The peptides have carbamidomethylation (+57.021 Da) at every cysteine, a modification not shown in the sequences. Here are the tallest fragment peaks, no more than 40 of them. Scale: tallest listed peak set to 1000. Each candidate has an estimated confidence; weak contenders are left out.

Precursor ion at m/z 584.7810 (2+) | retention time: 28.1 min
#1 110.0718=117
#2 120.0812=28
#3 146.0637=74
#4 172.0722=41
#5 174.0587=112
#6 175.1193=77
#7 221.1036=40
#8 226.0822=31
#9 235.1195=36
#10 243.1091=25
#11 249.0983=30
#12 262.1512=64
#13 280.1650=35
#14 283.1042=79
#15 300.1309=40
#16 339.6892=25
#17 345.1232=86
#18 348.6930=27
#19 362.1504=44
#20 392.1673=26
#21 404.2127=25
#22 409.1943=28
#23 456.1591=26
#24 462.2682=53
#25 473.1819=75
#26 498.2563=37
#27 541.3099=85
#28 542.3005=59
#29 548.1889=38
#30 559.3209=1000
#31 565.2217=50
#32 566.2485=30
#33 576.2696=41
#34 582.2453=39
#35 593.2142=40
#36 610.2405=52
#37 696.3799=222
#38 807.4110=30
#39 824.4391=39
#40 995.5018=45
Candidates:
1. [Acetyl]-MGNQHPSISR, 99%
Modifications: acetylation on the N-terminus | Elemental formula: C47H77N17O16S | Monoisotopic mass: 1167.5455 Da | Share of listed intensity explained: 84% | Backbone bonds with an ion: 7 of 9 | Organism: Homo sapiens | Observed mass: 1167.547 Da
Assigned peaks: y(1) = 175.1193 | y(2) = 262.1512 | y(4) = 462.2682 | y(5) = 559.3209 | y(5)^2 = 280.1650 | y(6) = 696.3799 | y(6)^2 = 348.6930 | y(7) = 824.4391 | y(9) = 995.5018 | y(9)^2 = 498.2563 | b(1) = 174.0587 | b(3) = 345.1232 | b(4) = 473.1819 | b(5) = 610.2405 | y(5)-H2O = 541.3099 | y(6)-H2O^2 = 339.6892 | y(7)-NH3 = 807.4110 | y(7)-NH3^2 = 404.2127 | b(4)-NH3 = 456.1591 | b(5)-NH3 = 593.2142 | a(1) = 146.0637 | a(5) = 582.2453 | precursor-NH3^2 = 576.2696 | int(GN) = 172.0722 | int(HP) = 235.1195 | int(NQ) = 243.1091 | int(GNQ) = 300.1309 | imm(H) = 110.0718

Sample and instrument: Source species: Homo sapiens. Frag. method: HCD.